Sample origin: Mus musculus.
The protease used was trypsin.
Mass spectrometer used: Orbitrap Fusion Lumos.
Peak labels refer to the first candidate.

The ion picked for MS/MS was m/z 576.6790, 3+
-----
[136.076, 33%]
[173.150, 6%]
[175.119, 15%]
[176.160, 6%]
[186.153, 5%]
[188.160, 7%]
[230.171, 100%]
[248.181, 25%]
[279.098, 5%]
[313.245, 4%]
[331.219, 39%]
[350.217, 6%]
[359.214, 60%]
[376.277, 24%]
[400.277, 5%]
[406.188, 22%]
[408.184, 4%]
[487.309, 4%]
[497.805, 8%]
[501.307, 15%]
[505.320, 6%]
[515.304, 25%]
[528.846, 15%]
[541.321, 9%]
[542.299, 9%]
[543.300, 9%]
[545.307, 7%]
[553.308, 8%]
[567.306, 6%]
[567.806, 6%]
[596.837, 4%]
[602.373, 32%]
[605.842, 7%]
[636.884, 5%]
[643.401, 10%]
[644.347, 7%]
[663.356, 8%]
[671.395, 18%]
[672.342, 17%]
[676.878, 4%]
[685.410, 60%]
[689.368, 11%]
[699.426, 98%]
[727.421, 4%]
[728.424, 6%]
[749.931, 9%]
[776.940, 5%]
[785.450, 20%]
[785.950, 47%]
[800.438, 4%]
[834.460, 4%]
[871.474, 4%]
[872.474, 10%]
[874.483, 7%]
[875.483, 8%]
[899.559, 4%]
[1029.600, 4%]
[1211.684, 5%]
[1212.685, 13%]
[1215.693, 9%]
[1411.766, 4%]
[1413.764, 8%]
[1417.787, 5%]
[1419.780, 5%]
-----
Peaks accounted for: 376.277: y(1), 505.320: y(2), 602.373: y(3), 699.426: y(4), 350.217: y(4)^2, 528.846: y(5)^2, 636.884: y(7)^2, 685.410: y(8)^2, 359.214: b(1), 543.300: b(3), 672.342: b(4), 1029.600: b(5), 515.304: b(5)^2, 676.878: b(8)^2, 487.309: y(2)-18, 331.219: a(1), 644.347: a(4), 671.395: int(PSEK[TMT6plex]), 230.171: tag ion
Putative peptide: [TMT6plex]-EPSEK[TMT6plex]PPEK[TMT6plex]
Conf.: near certain
Chemical formula: C69[13C]12H133N14[15N]3O23; Bonds covered: 8 of 8; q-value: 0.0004; Order not shown by the fragments: none